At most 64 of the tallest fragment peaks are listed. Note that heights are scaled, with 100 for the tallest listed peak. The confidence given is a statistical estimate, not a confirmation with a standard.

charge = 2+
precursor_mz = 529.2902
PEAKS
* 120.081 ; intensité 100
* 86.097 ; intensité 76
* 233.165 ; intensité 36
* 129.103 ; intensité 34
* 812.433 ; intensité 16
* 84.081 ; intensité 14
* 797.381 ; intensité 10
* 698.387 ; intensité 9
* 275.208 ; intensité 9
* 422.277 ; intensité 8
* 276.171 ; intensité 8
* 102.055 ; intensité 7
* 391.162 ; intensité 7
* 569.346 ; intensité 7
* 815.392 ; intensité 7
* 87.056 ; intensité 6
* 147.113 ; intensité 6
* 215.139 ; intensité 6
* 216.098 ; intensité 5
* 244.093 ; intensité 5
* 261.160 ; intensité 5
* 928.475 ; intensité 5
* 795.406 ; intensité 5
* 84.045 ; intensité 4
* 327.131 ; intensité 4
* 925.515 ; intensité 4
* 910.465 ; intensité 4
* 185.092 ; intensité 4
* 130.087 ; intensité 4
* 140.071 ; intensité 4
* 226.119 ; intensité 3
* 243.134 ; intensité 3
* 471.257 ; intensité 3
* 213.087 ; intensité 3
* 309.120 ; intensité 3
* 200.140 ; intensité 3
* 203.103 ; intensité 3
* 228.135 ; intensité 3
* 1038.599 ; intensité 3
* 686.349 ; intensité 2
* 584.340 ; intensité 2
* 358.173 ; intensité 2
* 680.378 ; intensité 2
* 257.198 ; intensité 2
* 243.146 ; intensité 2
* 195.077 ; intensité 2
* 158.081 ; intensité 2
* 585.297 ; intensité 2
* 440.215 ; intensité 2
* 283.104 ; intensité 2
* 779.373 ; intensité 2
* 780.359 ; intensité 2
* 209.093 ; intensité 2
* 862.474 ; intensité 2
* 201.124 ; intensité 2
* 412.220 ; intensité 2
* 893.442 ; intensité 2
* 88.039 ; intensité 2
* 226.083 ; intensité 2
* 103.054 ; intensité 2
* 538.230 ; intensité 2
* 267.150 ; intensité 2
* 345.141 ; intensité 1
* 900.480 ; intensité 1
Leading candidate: unknown

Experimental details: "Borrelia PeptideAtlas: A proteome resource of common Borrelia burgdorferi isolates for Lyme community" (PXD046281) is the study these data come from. Species sampled: Borreliella burgdorferi. Sample conditions: run type: fraction series; strain: B31-5A4; extract: total proteome, high pH reversed-phase fractionation; fraction: fraction 13.